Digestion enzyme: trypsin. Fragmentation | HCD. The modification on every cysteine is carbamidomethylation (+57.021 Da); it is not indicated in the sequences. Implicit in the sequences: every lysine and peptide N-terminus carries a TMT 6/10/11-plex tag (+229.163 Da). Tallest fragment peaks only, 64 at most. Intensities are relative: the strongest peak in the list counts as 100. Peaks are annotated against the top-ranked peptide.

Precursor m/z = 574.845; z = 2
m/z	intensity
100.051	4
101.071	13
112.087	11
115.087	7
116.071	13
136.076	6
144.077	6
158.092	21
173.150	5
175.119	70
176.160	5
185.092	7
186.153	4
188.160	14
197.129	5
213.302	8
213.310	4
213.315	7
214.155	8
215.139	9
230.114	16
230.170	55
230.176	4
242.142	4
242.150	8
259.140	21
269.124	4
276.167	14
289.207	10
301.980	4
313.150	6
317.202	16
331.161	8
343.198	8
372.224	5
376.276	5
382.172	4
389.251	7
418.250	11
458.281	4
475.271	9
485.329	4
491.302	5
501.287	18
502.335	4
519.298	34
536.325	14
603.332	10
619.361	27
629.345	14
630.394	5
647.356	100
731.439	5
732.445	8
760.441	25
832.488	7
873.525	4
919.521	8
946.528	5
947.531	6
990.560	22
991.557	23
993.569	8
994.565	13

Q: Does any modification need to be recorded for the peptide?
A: No modifications to list.

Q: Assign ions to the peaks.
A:
175.12: y1 +R
276.17: y2 +T
389.25: y3 +L
502.34: y4 +I
630.39: y5 +Q
731.44: y6 +T
832.49: y7 +T
317.20: b1 +S
418.25: b2 +T
519.30: b3 +T
647.36: b4 +Q
760.44: b5 +I
873.53: b6 +L
158.09: y1-NH3
259.14: y2-NH3
372.22: y3-NH3
501.29: b3-H2O
629.35: b4-H2O
289.21: a1
491.30: a3
619.36: a4
732.45: a5
197.13: internal LT-H2O
214.16: internal QI-CO
215.14: internal LT
230.11: internal TQ
242.15: internal QI
313.15: internal TTQ-H2O
331.16: internal TTQ
343.20: internal TQI
101.07: immonium Q
112.09: immonium R-NH3
230.17: tag ion

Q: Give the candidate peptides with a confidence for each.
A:
- STTQILTR | 0.99

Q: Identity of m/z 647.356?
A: The ion at m/z 647.356 is b4, corresponding to the first 4 residues (STTQ), charge 1+.

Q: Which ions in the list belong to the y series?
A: y1, y2, y3, y4, y5, y6 and y7.

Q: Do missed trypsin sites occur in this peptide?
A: Count: 0.

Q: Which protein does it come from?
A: Xaa-Pro aminopeptidase ApepP (ApepP, Q9VJG0), residues 4 to 11.